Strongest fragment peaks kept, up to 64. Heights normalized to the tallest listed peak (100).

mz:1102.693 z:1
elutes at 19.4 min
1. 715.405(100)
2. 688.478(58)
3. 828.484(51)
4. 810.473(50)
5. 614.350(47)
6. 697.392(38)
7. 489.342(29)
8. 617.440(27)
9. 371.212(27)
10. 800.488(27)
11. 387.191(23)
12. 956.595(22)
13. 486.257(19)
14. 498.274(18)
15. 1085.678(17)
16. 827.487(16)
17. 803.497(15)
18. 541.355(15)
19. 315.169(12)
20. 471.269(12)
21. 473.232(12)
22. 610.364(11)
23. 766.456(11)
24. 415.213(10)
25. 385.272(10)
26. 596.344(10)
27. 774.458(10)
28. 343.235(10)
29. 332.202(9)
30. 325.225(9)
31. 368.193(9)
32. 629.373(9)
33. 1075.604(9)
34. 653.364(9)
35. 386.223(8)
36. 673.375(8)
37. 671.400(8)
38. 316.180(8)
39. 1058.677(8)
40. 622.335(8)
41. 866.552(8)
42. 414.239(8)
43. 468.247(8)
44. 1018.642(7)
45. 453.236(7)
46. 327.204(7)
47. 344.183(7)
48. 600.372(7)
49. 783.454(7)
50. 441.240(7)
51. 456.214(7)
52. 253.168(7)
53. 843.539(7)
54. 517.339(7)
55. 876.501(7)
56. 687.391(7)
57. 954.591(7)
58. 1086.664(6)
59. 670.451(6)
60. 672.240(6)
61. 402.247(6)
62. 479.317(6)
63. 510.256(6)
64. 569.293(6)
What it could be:
1. TVVDAKTLKK	confident
Molecular formula: C49H91N13O15 | Intensity explained: 60% | Backbone bonds with an ion: 7 of 9 | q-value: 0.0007 | Protein: X-ray repair cross-complementing protein 5 (XRCC5, P13010) | Position in protein: 277-286 | Order taken from the database: T1-V3
Marked peaks: 489.342 y4 | 617.440 y5 +K | 688.478 y6 +A | 803.497 y7 +D | 415.213 b4 | 486.257 b5 +A | 614.350 b6 +K | 715.405 b7 +T | 828.484 b8 +L | 956.595 b9 +K | 670.451 y6-H2O | 468.247 b5-H2O | 596.344 b6-H2O | 697.392 b7-H2O | 810.473 b8-H2O | 800.488 a8 | 1085.678 precursor-NH3 | 315.169 DAK internal | 325.225 KTL-H2O internal | 343.235 KTL internal | 414.239 VDAK internal | 1086.664 precursor-NH3 13C

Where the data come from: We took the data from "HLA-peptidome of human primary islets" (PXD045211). Material from Homo sapiens was analysed. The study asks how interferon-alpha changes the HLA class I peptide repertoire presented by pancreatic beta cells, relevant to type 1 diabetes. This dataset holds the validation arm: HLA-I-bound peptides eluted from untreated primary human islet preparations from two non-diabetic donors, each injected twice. Recorded for this sample: material: pancreatic islets; clinical group: non-diabetic donor; treatment: none (untreated); extract: HLA class I-bound peptides (W6/32 immunoprecipitation). Protease treatment was omitted before the peptides were measured. Analysis was carried out on timsTOF SCP.